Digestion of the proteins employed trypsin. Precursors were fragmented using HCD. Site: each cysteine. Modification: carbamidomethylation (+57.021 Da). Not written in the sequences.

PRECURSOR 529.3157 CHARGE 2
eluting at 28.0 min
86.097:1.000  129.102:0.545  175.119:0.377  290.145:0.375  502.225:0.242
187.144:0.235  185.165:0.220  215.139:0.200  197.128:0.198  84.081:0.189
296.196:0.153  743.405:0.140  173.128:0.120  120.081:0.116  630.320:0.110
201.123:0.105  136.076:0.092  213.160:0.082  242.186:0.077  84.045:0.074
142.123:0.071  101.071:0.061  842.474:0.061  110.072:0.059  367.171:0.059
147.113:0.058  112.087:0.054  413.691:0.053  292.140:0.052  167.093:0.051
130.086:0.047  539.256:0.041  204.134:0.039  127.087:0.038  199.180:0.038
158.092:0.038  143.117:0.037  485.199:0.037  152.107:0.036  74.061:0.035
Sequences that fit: {"IVEIASQLGK": 0.90}
Modifications: none
Elemental formula: C47H84N12O15
Calculated mass: 1056.6179 Da
Error: -1.0 ppm
Matched intensity: 41%
Bond coverage: 3 of 9
Precursor neutral mass: 1056.617 Da
Residues the ladder does not order: I1-V2, E3-L8
Assigned peaks:
84.05,imm(E-H2O)
84.08,imm(K-NH3)
86.10,imm(L/I)
101.07,imm(Q)
129.10,y1-H2O
130.09,y1-NH3
147.11,y1
185.17,a2
204.13,y2
213.16,b2